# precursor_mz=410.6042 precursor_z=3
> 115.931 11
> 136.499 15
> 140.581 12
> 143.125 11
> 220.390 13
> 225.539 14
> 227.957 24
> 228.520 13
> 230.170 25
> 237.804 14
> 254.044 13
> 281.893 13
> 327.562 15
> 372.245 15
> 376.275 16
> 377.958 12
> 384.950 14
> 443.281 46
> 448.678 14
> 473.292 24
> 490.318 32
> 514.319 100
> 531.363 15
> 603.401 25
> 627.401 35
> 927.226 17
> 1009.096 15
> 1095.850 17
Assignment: [+229.1629]-AAAALLNK[+229.1629], 99%
Molecular formula: C50[13C]8H102N12[15N]2O14 | Residues the ladder does not order: A1-A2
Peaks accounted for: 230.170: intact tag; 372.245: b2; 376.275: y1; 443.281: b3; 473.292: y2-NH3; 490.318: y2; 514.319: b4; 603.401: y3; 627.401: b5

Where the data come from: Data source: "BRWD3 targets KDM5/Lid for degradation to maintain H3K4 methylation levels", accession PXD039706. Sampled organism(s): Drosophila melanogaster. Sample conditions: material: embryos; time: 18-24 h after egg laying; extract: anti-HA immunoprecipitation; mixed conditions: BRWD3-HA IP and Oregon-R control IP, 3 replicates each. Proteins were proteolysed with trypsin. The peptide ions were fragmented by HCD; the mass spectrometer was Orbitrap Fusion.